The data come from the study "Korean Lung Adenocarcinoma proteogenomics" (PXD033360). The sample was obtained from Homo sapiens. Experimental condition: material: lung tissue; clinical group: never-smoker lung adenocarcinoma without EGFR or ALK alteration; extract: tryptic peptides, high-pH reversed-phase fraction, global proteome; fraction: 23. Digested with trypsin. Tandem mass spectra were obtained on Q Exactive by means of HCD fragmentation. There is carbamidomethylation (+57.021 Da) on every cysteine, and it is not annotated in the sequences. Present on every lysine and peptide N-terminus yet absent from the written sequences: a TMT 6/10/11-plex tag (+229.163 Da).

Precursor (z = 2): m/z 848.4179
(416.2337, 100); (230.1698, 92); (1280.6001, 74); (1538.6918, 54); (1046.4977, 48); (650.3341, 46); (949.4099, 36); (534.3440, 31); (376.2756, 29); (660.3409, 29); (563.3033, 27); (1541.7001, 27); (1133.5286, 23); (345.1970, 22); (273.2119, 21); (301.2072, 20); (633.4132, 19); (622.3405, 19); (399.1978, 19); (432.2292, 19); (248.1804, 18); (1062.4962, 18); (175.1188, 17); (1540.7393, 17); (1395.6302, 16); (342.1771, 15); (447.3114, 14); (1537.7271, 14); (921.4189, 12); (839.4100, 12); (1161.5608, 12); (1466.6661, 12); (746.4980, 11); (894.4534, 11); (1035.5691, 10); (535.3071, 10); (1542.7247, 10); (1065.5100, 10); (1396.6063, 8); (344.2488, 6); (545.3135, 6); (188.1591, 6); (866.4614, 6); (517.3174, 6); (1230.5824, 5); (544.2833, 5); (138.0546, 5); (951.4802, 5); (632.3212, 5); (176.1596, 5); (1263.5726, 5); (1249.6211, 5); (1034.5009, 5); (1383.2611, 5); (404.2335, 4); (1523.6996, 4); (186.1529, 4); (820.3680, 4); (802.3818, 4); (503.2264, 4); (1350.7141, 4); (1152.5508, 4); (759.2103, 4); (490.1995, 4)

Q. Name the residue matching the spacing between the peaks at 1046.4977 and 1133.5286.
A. The difference is 87.0309, which corresponds to serine (S), residue mass 87.0320.

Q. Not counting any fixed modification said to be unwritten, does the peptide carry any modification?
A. No modifications to list.

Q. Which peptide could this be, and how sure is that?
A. ADFSPFGNSQGPSR - 99%

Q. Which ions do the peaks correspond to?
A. y1 (175.1188), y5 (544.2833), y8 (802.3818), y10 (1046.4977), y11 (1133.5286), y13 (1395.6302), b1 (301.2072), b2 (416.2337), b3 (563.3033), b4 (650.3341), b6 (894.4534), b7 (951.4802), b8 (1065.5100), b9 (1152.5508), b10 (1280.6001), y3-NH3 (342.1771), y4-NH3 (399.1978), b4-H2O (632.3212), b10-NH3 (1263.5726), a1 (273.2119), a3 (535.3071), a4 (622.3405), a6 (866.4614), precursor-H2O(2+) (839.4100), internal PFGNS (503.2264), intact tag (230.1698)

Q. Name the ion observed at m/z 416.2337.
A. m/z 416.2337 is identified as b2, representing the first 2 residues (AD), charge 1+.